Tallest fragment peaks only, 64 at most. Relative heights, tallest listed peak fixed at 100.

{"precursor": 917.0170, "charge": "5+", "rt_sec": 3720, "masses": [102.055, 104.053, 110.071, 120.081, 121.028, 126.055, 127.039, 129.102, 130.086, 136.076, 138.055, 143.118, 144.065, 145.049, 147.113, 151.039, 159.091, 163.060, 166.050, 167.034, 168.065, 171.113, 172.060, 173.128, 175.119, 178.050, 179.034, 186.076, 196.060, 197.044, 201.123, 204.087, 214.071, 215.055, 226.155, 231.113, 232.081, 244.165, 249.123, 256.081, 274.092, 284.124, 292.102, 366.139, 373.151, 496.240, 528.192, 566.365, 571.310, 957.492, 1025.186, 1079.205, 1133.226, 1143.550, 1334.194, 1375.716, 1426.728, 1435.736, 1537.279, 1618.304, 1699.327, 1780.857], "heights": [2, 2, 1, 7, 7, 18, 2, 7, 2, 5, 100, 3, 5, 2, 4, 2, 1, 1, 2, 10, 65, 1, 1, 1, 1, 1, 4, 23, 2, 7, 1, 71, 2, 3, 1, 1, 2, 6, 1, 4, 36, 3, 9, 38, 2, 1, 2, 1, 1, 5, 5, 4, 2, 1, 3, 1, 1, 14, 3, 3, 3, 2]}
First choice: no peptide assigned
Precursor neutral mass: 4580.049 Da

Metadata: Species in the dataset: Homo sapiens and Mycobacterium tuberculosis H37Rv. Recorded for this sample: material: exhaled breath condensate; extract: total protein, trypsin digest. The protease used was trypsin. Note that the instrument was Q Exactive HF-X.